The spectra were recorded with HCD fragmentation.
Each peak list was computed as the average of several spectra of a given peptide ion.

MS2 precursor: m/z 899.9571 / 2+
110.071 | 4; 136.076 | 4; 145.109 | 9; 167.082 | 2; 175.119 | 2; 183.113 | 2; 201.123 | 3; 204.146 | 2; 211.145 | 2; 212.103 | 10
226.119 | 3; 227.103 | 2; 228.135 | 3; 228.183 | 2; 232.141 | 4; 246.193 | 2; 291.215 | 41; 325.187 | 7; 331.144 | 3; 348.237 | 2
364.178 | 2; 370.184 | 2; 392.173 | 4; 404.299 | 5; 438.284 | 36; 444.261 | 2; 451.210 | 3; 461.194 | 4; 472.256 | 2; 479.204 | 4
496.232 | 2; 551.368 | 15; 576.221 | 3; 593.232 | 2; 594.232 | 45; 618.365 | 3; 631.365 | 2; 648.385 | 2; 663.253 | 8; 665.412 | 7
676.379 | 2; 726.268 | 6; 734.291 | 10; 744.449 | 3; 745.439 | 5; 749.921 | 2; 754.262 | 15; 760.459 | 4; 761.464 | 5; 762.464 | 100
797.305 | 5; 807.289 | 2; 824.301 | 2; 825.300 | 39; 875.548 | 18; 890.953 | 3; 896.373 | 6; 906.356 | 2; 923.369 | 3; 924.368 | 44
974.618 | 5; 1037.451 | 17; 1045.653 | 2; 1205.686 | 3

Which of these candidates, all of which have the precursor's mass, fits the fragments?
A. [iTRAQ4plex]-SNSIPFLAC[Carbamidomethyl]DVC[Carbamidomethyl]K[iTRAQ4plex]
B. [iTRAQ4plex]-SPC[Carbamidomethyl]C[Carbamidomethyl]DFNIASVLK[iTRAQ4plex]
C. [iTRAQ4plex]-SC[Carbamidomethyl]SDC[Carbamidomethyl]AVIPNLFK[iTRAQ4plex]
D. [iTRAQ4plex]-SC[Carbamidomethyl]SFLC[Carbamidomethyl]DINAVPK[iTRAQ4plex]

Which one? C, [iTRAQ4plex]-SC[Carbamidomethyl]SDC[Carbamidomethyl]AVIPNLFK[iTRAQ4plex]. Matched ions (b and y): 3 for A, 3 for B, 17 for C and 4 for D.

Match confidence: near certain
Matched peaks: {"762.464": "y5", "594.232": "b4", "924.368": "b7", "291.215": "y1", "825.300": "b6", "438.284": "y2", "875.548": "y6", "1037.451": "b8", "754.262": "b5", "551.368": "y3", "212.103": "int PN", "145.109": "intact tag", "665.412": "y4", "325.187": "int IPN", "726.268": "a5", "896.373": "a7", "797.305": "a6", "745.439": "y5-NH3", "974.618": "y7", "232.141": "b1", "461.194": "b3-H2O", "479.204": "b3", "392.173": "b2", "576.221": "b4-H2O", "451.210": "a3", "228.135": "int NL", "331.144": "int C[Carbamidomethyl]AV", "1205.686": "y9", "890.953": "parent-H2O++", "204.146": "a1", "648.385": "y4-NH3", "364.178": "a2", "906.356": "b7-H2O", "1045.653": "y8", "807.289": "b6-H2O", "211.145": "int IP", "472.256": "int PNLF"}